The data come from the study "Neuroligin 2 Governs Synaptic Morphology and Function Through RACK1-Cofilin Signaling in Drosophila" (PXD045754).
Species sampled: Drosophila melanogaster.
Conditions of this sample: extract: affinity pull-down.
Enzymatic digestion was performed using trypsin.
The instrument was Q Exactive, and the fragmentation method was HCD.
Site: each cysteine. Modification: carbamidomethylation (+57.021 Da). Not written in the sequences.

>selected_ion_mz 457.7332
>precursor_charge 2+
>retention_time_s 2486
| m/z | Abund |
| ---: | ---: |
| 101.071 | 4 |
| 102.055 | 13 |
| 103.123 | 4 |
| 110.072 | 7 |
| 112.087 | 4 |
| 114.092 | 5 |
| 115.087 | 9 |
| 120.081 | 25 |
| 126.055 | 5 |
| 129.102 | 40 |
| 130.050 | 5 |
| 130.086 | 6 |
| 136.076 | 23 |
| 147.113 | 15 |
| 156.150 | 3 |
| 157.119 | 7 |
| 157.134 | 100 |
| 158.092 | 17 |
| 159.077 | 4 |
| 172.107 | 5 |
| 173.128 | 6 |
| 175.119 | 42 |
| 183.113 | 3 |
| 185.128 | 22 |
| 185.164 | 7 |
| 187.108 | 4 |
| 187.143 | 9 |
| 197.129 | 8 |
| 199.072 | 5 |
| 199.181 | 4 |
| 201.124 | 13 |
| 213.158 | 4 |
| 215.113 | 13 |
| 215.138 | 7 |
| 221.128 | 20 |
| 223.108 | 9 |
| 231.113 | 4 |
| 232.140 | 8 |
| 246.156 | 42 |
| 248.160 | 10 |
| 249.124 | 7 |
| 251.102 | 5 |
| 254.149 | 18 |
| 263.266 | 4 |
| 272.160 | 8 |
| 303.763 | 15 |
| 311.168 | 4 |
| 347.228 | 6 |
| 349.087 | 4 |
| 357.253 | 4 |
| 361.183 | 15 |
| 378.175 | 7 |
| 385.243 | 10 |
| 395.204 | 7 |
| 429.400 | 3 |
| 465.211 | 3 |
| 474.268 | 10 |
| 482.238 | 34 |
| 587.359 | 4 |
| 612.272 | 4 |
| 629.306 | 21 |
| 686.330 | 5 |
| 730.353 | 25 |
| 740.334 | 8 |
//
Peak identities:
m/z 101.071: imm Q
m/z 102.055: imm E
m/z 112.087: imm R-NH3
m/z 158.092: y1-NH3
m/z 175.119: y1
m/z 199.072: b2
m/z 246.156: y2
m/z 361.183: y3
m/z 474.268: y4
Best match: (-17.03)-QSELLDAR
P(correct): 0.99
Mods: cyclisation to pyroglutamate on the N-terminus
Elemental formula: C38H63N11O15
Precursor error: +1.5 ppm
Backbone bonds with an ion: 5 of 7
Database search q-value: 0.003
Protein: Drosophila dodeca-satellite protein 1 (Dp1, Q9U982)
Protein's organism: Drosophila melanogaster
Observed mass: 913.452 Da
Residues whose order the peaks leave open: Q1-S2, E3-L4